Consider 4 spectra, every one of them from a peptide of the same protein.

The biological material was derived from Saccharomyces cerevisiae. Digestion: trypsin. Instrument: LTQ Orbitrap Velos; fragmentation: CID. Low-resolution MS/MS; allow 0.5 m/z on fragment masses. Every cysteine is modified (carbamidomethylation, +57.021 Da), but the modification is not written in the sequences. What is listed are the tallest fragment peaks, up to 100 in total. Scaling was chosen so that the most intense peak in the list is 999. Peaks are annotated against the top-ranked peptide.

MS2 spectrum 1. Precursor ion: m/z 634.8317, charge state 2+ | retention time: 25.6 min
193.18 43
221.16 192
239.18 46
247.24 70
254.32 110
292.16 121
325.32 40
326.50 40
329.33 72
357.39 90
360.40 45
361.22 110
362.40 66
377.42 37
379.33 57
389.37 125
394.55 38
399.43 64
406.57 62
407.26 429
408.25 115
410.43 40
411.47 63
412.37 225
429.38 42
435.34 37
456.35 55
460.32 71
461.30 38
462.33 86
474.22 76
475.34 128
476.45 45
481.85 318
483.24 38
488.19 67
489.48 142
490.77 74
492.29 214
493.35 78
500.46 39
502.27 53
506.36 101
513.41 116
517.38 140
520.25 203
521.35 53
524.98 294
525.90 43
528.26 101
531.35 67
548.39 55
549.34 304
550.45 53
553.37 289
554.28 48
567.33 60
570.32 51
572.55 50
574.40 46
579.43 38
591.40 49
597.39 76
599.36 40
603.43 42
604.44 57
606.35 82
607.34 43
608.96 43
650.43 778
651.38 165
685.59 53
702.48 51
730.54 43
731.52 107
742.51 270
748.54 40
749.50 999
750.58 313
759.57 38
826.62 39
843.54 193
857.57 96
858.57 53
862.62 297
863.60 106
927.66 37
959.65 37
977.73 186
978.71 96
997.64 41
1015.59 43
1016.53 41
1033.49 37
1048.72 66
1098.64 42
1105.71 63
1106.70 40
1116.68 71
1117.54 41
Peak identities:
ion	m/z
a2	193.18
b2	221.16
y2	254.32
b3	292.16
y3	325.32
a4	379.33
b4	407.26
b4 isotope	408.25
y4	412.37
y9(2+)	489.48
a5	492.29
b5-H2O	502.27
b5	520.25
b5 isotope	521.35
y10(2+)	524.98
y5-H2O	531.35
y5	549.34
y5 isotope	550.45
y11(2+)	553.37
a6	591.40
y6	650.43
y6 isotope	651.38
b7-H2O	702.48
y7-H2O	731.52
y7	749.50
y7 isotope	750.58
b8	857.57
b8 isotope	858.57
y8	862.62
y8 isotope	863.60
y9-H2O	959.65
y9	977.73
y9 isotope	978.71
b10-H2O	997.64
b10	1015.59
y10	1048.72
b11-H2O	1098.64
y11	1105.71
y11 isotope	1106.70
b11	1116.68
b11 isotope	1117.54
Matches:
  YGADIVTHSATK[Label:13C(6)] (confidence 0.99)

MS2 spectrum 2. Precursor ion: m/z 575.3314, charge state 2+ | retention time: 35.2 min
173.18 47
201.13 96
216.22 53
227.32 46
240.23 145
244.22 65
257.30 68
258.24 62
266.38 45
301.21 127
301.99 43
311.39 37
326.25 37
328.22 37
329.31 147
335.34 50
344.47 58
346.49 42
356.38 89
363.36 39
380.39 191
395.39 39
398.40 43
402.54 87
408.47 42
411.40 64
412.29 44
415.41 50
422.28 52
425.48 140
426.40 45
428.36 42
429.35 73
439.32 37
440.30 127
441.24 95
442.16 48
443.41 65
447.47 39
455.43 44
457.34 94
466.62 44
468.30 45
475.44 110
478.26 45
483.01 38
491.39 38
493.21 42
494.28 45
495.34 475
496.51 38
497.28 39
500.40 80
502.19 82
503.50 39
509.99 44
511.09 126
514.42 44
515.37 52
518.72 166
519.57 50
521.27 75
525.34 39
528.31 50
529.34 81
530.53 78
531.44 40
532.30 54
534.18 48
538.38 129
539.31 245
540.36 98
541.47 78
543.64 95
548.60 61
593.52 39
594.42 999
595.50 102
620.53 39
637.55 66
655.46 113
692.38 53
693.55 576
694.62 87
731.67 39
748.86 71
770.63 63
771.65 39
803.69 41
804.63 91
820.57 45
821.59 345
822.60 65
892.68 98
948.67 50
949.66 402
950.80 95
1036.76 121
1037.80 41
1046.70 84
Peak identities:
ion	m/z
a2	173.18
b2	201.13
b3-H2O	240.23
y2	266.38
a4	301.21
b4	329.31
y3-NH3	363.36
y3	380.39
y7-H2O(2+)	402.54
b5-H2O	439.32
b5-NH3	440.30
b5	457.34
y9(2+)	475.44
y4	495.34
y4 isotope	496.51
b6-H2O	538.38
b6-NH3	539.31
b6-NH3 isotope	540.36
y5	594.42
y5 isotope	595.50
b7-H2O	637.55
b7	655.46
y6	693.55
y6 isotope	694.62
b8	770.63
b8 isotope	771.65
y7-NH3	804.63
y7	821.59
y7 isotope	822.60
y8	892.68
y9	949.66
y9 isotope	950.80
y10	1036.76
y10 isotope	1037.80
Matches:
  LSGAQVVDNLK[Label:13C(6)] (confidence 0.99)

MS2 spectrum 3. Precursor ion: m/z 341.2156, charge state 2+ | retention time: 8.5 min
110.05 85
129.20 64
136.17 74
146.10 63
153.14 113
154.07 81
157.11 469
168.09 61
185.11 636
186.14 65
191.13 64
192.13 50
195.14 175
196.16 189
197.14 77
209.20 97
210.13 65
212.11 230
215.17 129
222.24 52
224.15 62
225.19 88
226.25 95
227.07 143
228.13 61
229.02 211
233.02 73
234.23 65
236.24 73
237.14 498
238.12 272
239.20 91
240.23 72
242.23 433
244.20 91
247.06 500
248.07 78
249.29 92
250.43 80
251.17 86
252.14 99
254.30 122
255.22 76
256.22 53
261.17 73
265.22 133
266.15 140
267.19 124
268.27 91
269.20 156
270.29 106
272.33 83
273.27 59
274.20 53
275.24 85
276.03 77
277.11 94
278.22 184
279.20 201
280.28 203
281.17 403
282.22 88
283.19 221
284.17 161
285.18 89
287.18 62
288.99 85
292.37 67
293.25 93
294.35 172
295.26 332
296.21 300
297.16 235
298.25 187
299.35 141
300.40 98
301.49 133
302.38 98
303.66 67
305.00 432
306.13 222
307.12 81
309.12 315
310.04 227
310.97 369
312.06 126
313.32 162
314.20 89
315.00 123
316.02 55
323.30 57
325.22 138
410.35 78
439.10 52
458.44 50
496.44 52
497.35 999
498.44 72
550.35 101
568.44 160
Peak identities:
ion	m/z
y1-NH3	136.17
y1	153.14
a2	157.11
b2	185.11
y2-H2O	236.24
a3	244.20
b3	272.33
y5	497.35
y5 isotope	498.44
y6	568.44
Matches:
  LASGVTK[Label:13C(6)] (confidence 0.95)

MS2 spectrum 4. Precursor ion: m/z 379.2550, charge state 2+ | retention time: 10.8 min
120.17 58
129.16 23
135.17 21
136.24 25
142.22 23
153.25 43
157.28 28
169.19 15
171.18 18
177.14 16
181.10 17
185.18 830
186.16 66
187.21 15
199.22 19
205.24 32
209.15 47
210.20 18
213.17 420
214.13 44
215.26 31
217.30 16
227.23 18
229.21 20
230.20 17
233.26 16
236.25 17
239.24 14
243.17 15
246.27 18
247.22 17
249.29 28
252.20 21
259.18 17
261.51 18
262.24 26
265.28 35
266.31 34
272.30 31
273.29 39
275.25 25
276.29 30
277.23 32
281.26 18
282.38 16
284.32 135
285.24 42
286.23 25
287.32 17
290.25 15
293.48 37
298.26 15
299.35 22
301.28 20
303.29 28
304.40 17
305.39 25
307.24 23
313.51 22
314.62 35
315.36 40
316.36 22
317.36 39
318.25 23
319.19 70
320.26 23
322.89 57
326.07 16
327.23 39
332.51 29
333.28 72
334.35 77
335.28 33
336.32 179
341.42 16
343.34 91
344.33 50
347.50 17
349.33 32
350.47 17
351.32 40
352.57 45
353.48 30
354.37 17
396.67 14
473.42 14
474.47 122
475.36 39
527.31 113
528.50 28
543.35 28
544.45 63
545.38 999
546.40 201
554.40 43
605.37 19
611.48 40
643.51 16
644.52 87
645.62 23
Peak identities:
ion	m/z
y1-H2O	135.17
y1-NH3	136.24
y1	153.25
a2	185.18
b2	213.17
y2-H2O	272.30
b3	284.32
y3-H2O	343.34
y4	474.47
y4 isotope	475.36
y5	545.38
y5 isotope	546.40
y6	644.52
y6 isotope	645.62
Matches:
  IVAIAHK[Label:13C(6)] (confidence 0.95)

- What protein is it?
  Homocysteine/cysteine synthase (MET17, P06106).

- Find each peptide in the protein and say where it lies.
  IVAIAHK (169-175), YGADIVTHSATK (198-209), LSGAQVVDNLK (364-374), LASGVTK (406-412).

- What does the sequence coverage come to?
  8%, that is 37 of 444 residues.